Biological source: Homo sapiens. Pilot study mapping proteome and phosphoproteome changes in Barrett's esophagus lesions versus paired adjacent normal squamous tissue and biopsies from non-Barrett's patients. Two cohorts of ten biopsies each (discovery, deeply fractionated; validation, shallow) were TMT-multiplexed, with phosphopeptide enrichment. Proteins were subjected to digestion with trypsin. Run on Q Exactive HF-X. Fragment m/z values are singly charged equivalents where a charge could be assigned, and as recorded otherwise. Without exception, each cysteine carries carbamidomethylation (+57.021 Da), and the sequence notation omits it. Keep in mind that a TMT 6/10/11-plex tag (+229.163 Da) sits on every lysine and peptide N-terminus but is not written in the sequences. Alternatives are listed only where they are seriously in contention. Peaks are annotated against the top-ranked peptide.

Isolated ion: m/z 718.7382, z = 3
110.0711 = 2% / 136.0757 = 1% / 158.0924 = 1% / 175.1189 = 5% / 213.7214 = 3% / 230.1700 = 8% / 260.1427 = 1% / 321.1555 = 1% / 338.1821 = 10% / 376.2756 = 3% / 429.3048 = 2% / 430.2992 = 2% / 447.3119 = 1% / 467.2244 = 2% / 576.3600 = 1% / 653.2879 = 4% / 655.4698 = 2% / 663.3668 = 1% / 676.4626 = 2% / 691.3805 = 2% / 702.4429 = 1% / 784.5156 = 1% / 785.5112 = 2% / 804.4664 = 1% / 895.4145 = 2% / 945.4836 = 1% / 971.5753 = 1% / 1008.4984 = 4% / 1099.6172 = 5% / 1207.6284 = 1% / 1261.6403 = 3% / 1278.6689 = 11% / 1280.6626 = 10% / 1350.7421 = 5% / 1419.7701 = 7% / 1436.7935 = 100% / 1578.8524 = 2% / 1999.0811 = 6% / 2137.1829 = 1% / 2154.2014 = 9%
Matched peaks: 376.2756 = y1 +K, 447.3119 = y2 +A, 576.3600 = y3 +E, 691.3805 = y4 +D, 804.4664 = y5 +I, 1350.7421 = b8, 1578.8524 = b10 +ID, 429.3048 = y2-H2O, 2154.2014 = precursor, 230.1700 = cleaved tag
Candidates, best first:
#1 SGKFTQQDIDEAK [highly likely, 90%]
Elemental formula: C86[13C]12H159N20[15N]3O30 | Monoisotopic mass: 2153.1937 Da | Explained intensity: 15% | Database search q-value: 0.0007 | Protein match: Presequence protease, mitochondrial (PITRM1, Q5JRX3) | Protein positions: 944-956 | Observed mass: 2153.193 Da